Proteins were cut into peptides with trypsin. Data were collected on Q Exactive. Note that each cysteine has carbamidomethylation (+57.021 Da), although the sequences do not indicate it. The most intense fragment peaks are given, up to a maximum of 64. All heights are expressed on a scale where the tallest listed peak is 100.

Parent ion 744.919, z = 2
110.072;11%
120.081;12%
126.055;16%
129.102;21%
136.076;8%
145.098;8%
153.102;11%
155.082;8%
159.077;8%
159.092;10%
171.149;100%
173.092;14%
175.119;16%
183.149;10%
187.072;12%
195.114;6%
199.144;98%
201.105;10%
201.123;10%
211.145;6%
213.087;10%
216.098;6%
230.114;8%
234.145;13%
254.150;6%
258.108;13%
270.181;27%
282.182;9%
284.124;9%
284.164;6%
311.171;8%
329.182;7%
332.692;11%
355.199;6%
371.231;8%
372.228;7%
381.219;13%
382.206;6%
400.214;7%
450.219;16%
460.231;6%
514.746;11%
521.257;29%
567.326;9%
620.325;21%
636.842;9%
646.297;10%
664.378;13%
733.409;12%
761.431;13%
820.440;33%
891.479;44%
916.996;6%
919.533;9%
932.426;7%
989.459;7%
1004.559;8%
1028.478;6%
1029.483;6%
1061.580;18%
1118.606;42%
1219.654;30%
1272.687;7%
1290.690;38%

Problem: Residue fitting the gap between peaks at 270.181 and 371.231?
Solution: Difference 101.050, in line with threonine (T) (residue mass 101.048).

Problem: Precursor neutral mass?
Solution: Evaluating 2 × (m/z − 1.00728) gives 1487.823 Da.

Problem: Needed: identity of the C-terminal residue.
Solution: Lysine [K].

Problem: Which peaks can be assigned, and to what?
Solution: 129.10 = y1-H2O; 145.10 = int AT-CO; 155.08 = int AT-H2O; 159.08 = int TG; 171.15 = a2; 173.09 = int AT; 199.14 = b2; 201.12 = int SL; 216.10 = int TGG; 230.11 = int ATG; 234.15 = y2; 270.18 = b3; 329.18 = int VATG; 371.23 = b4; 450.22 = y4; 521.26 = y5; 620.33 = y6; 636.84 = y14-H2O++; 733.41 = y7; 820.44 = y8; 891.48 = y9; 1004.56 = y10; 1061.58 = y11; 1118.61 = y12; 1219.65 = y13; 1272.69 = y14-H2O; 1290.69 = y14

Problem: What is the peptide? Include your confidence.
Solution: VVATGGLASLVASESK
P(correct): 0.99
Runners-up: n/a